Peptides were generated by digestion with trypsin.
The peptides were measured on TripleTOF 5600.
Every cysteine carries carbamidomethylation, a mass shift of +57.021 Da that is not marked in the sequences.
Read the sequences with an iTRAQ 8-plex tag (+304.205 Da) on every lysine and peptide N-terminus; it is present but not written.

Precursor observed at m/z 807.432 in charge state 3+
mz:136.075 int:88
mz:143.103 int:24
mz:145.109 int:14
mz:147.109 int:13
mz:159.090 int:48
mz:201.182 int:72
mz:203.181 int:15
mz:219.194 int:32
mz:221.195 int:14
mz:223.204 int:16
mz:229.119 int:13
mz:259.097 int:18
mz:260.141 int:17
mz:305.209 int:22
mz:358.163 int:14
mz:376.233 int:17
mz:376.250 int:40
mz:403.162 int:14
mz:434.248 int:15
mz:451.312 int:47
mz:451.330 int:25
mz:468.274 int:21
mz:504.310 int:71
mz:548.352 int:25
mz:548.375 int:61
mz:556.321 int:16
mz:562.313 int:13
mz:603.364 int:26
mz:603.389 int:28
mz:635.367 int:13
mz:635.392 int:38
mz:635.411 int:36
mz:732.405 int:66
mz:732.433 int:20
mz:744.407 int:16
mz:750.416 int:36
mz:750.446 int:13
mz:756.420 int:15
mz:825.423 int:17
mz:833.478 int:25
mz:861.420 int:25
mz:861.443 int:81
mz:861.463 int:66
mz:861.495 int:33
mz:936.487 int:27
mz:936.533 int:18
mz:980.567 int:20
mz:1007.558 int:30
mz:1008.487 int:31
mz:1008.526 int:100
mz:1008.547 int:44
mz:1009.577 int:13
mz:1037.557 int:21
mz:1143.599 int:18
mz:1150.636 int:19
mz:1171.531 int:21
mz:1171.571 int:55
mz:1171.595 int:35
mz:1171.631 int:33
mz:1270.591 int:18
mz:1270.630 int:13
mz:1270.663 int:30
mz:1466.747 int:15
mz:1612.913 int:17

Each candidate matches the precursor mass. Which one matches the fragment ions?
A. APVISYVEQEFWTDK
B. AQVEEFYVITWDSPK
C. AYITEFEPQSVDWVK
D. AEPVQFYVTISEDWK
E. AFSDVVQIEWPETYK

B fits best.

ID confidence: confident
Fragment matches:
136.08	imm. Y
159.09	imm. W
358.16	int VEE
376.25	b1
403.16	int TWD
451.31	y1
504.31	b2
548.38	y2
635.41	y3
732.43	b4
750.42	y4
861.46	b5
1008.53	b6
1037.56	y6
1143.60	a7
1150.64	y7
1171.60	b7
1270.66	b8